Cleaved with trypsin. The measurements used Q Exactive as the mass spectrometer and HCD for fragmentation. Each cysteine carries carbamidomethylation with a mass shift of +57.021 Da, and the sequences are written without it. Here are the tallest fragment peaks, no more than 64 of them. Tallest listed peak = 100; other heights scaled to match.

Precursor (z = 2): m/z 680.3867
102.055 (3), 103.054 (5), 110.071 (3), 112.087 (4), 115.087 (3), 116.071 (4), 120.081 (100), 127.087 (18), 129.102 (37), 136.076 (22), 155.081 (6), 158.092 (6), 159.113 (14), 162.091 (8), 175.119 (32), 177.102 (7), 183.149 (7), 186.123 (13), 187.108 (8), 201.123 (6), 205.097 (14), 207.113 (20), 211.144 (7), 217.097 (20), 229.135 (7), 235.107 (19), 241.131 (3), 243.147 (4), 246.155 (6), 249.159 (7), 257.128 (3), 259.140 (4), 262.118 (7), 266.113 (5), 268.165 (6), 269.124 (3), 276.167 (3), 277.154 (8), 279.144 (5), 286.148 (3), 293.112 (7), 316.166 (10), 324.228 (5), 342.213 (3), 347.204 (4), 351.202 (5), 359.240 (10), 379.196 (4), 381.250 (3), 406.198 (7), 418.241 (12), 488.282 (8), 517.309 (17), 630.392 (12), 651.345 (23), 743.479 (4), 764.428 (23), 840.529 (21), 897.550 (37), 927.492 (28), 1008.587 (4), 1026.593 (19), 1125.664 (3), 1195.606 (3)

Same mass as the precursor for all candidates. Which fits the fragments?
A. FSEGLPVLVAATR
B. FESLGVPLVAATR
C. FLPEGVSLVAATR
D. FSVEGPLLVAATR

(D)
b and y ions matched to peaks: 8 for A, 6 for B, 6 for C and 12 for D.

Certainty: 99%
Interpreted peaks:
Imm-E: 102.055
Imm-R-17: 112.087
Imm-F: 120.081
int. GP-28: 127.087
int. GP: 155.081
y1-17: 158.092
int. SV-28: 159.113
y1: 175.119
int. PL-28: 183.149
int. SV: 187.108
a2: 207.113
int. PL: 211.144
b2-18: 217.097
b2: 235.107
y2-17: 259.140
int. GPL: 268.165
y2: 276.167
b3-18: 316.166
int. PLL: 324.228
y3: 347.204
int. GPLL: 381.250
y4: 418.241
y5: 517.309
y6: 630.392
y7: 743.479
y8: 840.529
y9: 897.550
y10-18: 1008.587
y10: 1026.593
y11: 1125.664